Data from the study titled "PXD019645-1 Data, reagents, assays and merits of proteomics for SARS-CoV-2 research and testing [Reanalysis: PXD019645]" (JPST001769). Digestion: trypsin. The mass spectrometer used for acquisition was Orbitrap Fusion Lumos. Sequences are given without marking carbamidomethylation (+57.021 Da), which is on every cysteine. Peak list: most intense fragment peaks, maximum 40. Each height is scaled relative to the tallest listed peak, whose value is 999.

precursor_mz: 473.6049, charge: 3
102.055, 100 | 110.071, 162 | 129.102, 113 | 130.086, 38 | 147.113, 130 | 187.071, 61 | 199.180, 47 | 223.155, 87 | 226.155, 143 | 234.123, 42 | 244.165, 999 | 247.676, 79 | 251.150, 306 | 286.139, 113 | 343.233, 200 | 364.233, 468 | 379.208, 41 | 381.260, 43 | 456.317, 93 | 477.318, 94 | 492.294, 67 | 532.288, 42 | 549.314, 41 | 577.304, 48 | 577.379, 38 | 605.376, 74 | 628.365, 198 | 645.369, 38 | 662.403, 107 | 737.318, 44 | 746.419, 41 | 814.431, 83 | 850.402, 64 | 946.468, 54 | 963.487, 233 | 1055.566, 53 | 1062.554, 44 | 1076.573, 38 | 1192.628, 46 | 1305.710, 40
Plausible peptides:
1) ILHLQGEGDIVPK [99%]
Modifications: none
Formula: C64H107N17O19
Calculated monoisotopic mass: 1417.7929 Da
Mass error: -0.0 ppm
Explained intensity: 90%
Bond coverage: 11 of 12
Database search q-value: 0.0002
Neutral mass: 1417.793 Da
Residues whose order the peaks leave open: G8-D9
Explained peaks: {"147.113": "y1", "244.165": "y2", "343.233": "y3", "456.317": "y4", "628.365": "y6", "379.208": "y7^2+", "814.431": "y8", "1055.566": "y10", "1192.628": "y11", "1305.710": "y12", "364.233": "b3", "477.318": "b4", "605.376": "b5", "662.403": "b6", "963.487": "b9", "1076.573": "b10", "129.102": "y1-H2O", "130.086": "y1-NH3", "226.155": "y2-H2O", "645.369": "b6-NH3", "946.468": "b9-NH3", "199.180": "a2", "577.379": "a5", "187.071": "int(GE)", "223.155": "int(LH-CO)", "251.150": "int(LH)", "286.139": "int(GDI)", "492.294": "int(LHLQ)", "102.055": "imm. E", "110.071": "imm. H"}